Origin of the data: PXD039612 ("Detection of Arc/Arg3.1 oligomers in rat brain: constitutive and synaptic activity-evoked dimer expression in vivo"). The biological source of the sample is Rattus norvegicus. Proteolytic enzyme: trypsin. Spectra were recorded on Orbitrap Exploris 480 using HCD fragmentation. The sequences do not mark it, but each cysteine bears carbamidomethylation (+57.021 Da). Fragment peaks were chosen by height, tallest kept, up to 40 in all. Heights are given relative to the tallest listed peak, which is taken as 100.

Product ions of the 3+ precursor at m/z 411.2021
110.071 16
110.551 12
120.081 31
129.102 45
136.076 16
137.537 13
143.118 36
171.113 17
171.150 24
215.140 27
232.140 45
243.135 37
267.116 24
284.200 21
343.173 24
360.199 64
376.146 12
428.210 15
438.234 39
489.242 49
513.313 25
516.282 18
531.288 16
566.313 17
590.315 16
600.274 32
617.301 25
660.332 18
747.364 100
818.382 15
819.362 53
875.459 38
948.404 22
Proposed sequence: AVIESDQEQGR
ID confidence: 99%
PTMs: none | Molecular formula: C49H82N16O21 | Theoretical neutral mass: 1230.5840 Da | Precursor mass error: +0.3 ppm | Cleavages seen: 7 of 10 | From protein: Secernin-1 (Scrn1, Q6AY84) | Species: Rattus norvegicus | Neutral mass: 1230.584 Da | Order taken from the database: A1-V2, S5-D6, G10-R11
Peak labels:
143.12  a2
171.11  b2
215.14  int(IE-CO)
232.14  y2
243.14  int(IE)
284.20  b3
343.17  y3-NH3
360.20  y3
489.24  y4
600.27  y5-NH3
617.30  y5
819.36  y7
948.40  y8